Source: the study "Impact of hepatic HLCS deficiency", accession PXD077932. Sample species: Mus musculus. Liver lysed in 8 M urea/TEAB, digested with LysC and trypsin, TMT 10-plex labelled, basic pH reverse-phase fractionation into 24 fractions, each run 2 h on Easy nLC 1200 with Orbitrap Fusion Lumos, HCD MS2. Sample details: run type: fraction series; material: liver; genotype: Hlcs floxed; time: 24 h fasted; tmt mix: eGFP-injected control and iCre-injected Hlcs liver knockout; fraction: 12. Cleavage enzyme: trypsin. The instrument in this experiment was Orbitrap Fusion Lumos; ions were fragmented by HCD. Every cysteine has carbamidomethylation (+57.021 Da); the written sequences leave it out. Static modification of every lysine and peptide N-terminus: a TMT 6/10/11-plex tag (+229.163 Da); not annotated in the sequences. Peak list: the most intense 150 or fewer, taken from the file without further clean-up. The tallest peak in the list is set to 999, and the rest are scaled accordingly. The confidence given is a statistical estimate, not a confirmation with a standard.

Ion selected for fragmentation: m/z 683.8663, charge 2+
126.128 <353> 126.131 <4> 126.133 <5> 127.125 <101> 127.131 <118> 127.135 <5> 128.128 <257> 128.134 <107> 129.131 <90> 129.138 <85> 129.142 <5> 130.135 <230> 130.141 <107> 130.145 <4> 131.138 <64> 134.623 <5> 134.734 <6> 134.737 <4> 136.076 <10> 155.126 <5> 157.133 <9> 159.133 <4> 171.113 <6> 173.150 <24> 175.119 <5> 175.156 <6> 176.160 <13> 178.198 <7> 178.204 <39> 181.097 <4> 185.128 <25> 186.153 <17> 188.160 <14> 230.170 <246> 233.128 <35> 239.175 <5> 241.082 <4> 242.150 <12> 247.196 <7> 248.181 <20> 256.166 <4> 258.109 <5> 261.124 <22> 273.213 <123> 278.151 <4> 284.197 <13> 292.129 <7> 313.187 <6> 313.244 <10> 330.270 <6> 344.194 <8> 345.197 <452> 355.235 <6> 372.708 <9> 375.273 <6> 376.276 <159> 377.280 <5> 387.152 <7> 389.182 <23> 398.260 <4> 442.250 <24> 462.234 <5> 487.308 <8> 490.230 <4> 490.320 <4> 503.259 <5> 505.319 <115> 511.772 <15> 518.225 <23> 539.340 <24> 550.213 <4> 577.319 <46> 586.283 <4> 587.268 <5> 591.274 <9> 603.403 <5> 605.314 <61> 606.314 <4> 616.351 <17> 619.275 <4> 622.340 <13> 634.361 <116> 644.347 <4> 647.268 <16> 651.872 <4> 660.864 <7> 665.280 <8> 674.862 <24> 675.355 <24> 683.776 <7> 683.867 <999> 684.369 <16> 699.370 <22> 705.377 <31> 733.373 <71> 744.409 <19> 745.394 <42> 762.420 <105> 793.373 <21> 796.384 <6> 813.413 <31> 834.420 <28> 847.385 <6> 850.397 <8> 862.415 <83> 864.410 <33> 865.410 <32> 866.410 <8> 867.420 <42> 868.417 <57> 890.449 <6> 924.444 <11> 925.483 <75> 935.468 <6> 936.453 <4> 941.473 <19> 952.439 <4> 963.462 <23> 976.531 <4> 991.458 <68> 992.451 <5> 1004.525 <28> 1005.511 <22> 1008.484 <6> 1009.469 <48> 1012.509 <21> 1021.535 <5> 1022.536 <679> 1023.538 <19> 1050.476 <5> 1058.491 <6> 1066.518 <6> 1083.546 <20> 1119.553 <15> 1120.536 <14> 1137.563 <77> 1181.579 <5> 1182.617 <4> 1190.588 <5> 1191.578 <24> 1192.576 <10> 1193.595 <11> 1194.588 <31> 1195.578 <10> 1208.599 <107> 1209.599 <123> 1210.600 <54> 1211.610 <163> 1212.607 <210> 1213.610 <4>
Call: DPYQEEK - 0.99
Chemical formula: C55[13C]8H97N11[15N]2O20
Theoretical neutral mass: 1365.7182 Da
Share of listed intensity explained: 74%
Cleavages seen: 6 of 6
Protein match: Lysosomal acid phosphatase (Acp2, P24638)
Species: Mus musculus
Residues the ladder does not order: none
Fragment annotation:
126.128 tag reporter
126.131 tag reporter
126.133 tag reporter
127.125 tag reporter
127.131 tag reporter
127.135 tag reporter
128.128 tag reporter
128.134 tag reporter
129.131 tag reporter
129.138 tag reporter
129.142 tag reporter
130.135 tag reporter
130.141 tag reporter
130.145 tag reporter
131.138 tag reporter
136.076 imm(Y)
230.170 tag ion
233.128 PY-CO internal
258.109 QE internal
261.124 PY internal
292.129 YQ internal
345.197 b1
372.708 y4-H2O++
376.276 y1
377.280 y1 isotope
387.152 QEE internal
389.182 PYQ internal
442.250 b2
487.308 y2-H2O
503.259 y6-NH3++
505.319 y2
511.772 y6++
518.225 PYQE internal
550.213 YQEE internal
577.319 a3
605.314 b3
606.314 b3 isotope
616.351 y3-H2O
634.361 y3
647.268 PYQEE internal
674.862 precursor-H2O++
675.355 precursor-NH3++
683.867 precursor++
684.369 precursor++ isotope
705.377 a4
733.373 b4
744.409 y4-H2O
745.394 y4-NH3
762.420 y4
834.420 a5
862.415 b5
925.483 y5
963.462 a6
991.458 b6
1004.525 y6-H2O
1005.511 y6-NH3
1022.536 y6
1023.538 y6 isotope